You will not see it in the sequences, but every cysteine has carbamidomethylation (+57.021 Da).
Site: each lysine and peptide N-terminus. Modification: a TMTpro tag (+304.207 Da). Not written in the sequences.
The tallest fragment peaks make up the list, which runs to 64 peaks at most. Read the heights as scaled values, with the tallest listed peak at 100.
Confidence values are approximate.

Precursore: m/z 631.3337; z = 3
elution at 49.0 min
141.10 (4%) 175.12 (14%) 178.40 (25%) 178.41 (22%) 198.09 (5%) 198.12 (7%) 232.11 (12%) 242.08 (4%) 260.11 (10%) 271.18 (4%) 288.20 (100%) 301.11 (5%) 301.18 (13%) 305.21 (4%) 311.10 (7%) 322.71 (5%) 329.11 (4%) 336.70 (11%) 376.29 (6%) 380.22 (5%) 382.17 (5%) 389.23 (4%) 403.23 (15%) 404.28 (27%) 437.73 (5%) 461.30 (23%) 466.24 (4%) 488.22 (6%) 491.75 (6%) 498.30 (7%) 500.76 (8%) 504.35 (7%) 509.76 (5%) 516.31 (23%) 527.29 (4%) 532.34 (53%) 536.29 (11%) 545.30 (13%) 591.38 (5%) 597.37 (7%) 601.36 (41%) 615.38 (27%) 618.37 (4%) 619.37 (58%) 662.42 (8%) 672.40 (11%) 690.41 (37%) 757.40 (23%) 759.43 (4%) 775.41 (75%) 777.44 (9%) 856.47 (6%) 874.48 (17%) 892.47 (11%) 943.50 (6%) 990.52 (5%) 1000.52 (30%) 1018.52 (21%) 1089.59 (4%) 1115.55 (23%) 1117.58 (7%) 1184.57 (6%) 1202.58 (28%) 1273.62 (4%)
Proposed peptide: none found
Neutral mass: 1890.979 Da

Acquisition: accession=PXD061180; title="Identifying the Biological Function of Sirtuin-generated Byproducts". This sample is of Homo sapiens origin. HCT116 NP-40 lysates treated 30 min with 1 mM metabolite or water, heated 48-58 °C, soluble fraction pooled, SP3 trypsin/LysC digestion, TMTpro labelling, basic RP fractionation (12 fractions), nanoLC-MS/MS on Orbitrap Fusion Lumos, HCD MS2. Sample conditions: strain: HCT116; material: cell lysate; extract: soluble fraction after 48-58 °C heat gradient; multiplexed treatments: water control, O-acetyl-ADP-ribose, ADP-ribose, nicotinamide, NAD, AMP (1 mM each). The protease used was trypsin. Acquisition details: instrument Orbitrap Fusion Lumos, fragmentation HCD.